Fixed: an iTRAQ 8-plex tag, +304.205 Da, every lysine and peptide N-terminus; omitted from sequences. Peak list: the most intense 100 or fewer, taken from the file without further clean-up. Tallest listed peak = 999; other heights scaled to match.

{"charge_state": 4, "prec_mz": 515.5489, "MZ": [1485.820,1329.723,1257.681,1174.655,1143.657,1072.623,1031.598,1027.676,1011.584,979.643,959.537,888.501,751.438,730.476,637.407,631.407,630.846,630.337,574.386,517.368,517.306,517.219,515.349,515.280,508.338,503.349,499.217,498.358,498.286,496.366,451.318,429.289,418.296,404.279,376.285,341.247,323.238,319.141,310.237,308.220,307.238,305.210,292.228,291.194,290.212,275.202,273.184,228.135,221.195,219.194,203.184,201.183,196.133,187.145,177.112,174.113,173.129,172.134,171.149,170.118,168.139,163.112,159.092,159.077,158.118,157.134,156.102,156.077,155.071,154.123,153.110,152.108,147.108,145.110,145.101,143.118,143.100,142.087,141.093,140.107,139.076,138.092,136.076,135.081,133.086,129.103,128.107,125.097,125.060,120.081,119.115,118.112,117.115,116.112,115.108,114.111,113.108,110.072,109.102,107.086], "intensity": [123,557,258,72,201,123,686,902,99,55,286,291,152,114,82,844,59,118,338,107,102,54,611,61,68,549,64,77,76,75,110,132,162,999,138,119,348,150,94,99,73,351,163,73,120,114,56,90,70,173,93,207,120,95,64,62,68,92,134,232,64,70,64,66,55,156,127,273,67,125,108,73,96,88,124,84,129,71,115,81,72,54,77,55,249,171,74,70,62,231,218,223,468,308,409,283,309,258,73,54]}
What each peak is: y1 156.077, y2 319.141, y3 751.438, y4 888.501, y5 959.537, y6 1072.623, y7 1143.657, y9 1329.723, y11 1485.820, b1 404.279, b2 503.349, b3 574.386, b4 631.407, b5 730.476, a1 376.285, internal-VAG 228.135, H immonium 110.072, Y immonium 136.076, whole tag 305.210, tag reporter 113.108, tag reporter 114.111, tag reporter 115.108, tag reporter 116.112, tag reporter 117.115, tag reporter 118.112, tag reporter 119.115
Peptide call: VVAGVAN(deam)ALAHKYH (good)
Precursor error: -8.3 ppm
Matched intensity: 46%
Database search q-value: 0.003
Residues the ladder does not order: A6-N7

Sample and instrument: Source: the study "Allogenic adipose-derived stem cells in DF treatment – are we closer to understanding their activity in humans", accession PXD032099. Species: Homo sapiens. Conditions of this sample: material: wound scraping; clinical group: neuropathic diabetic foot ulcer. Proteins were proteolysed with trypsin. Recorded on Q Exactive. Fragment m/z values are singly charged equivalents where a charge could be assigned, and as recorded otherwise.